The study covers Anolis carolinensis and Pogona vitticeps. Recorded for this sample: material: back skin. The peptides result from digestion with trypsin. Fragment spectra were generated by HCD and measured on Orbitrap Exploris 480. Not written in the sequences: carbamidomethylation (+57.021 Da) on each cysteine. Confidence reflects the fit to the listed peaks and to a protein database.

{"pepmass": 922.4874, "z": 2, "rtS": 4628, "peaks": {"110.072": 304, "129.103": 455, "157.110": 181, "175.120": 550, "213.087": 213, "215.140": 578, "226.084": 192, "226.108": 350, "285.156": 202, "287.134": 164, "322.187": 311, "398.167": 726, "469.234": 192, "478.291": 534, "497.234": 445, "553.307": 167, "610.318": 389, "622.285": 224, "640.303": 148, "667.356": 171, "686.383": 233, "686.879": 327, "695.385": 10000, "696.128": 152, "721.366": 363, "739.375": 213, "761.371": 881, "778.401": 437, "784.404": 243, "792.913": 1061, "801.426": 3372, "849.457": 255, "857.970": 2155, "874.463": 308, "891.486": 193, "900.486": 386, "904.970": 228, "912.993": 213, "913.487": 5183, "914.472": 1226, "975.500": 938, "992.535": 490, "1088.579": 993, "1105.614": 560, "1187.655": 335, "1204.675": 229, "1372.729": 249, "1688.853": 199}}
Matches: {"ELPDGQVITIGNERFR": 0.99}
PTMs: none
Elemental formula: C80H130N24O26
Monoisotopic mass: 1842.9588 Da
Error: +0.8 ppm
Matched intensity: 88%
Cleavages seen: 12 of 15
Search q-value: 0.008
Specificity: one end was not made by the enzyme
Order not fixed by the main ion series: P3-D4, G5-Q6, N12-E13
Labelled peaks: 695.39 (y12++), 913.49 (precursor-H2O++), 801.43 (y14++), 857.97 (y15++), 792.91 (y14-NH3++), 1088.58 (y9-NH3), 975.50 (y8-NH3), 761.37 (y6-NH3), 398.17 (PDGQ internal), 215.14 (a2), 1105.61 (y9), 175.12 (y1), 478.29 (y3), 992.54 (y8), 497.23 (PDGQV internal), 778.40 (y6), 610.32 (PDGQVI internal), 721.37 (y5), 1187.66 (y10-NH3), 686.88 (y12-NH3++), 322.19 (y2), 874.46 (y7-NH3), 849.46 (y15-NH3++), 1372.73 (y12-NH3), 686.38 (y12-H2O++), 1204.68 (y10), 622.29 (b6-H2O), 213.09 (PD internal), 739.38 (b7), 285.16 (GQV internal), 891.49 (y7), 157.11 (y1-H2O), 553.31 (y9++), 640.30 (b6)